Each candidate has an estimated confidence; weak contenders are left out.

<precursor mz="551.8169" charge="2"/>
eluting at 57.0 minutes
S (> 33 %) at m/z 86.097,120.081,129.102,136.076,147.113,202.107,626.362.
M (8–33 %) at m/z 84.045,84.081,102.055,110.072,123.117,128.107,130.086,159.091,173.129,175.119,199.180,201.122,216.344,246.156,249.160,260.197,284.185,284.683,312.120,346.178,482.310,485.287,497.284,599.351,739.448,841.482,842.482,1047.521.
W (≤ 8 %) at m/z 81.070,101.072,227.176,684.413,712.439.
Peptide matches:
1. LSYLGSPPLR - near certain
PTMs: none; Monoisotopic mass: 1101.6182 Da; Precursor error: +0.9 ppm; Intensity explained: 34%; Bond coverage: 5 of 9; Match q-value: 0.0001; Measured neutral mass: 1101.619 Da; Order not shown by the fragments: L1-S2, G5-S6, P7-L9
Peak assignments:
imm. L/I 86.097
imm. Y 136.076
y6 626.362
y1 175.119
b2 201.122
y7 739.448
a2 173.129
b3-H2O 346.178
y4 482.310

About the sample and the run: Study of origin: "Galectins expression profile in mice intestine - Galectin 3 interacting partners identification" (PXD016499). The sample was obtained from Mus musculus. The study asks whether glycolipid- and galectin-driven (GL-Lect) endocytosis operates in mouse intestinal enterocytes. Galectins in jejunum enterocyte lysates were enriched with lactose beads and identified by MS. His-tagged galectin-3 bound to jejunum (versus PBS alone) was pulled down with Ni-NTA to identify its binding partners. Jejunum enterocyte lysates (Triton X-100/NP40); lactose-agarose pull-down with on-bead trypsin/LysC digestion, or Gal3-His Ni-NTA pull-down, SDS-PAGE band, in-gel digestion, StageTip desalting; nanoLC-MS/MS on Q Exactive HF-X or Orbitrap Fusion. The protease used was trypsin. Ions fragmented via HCD.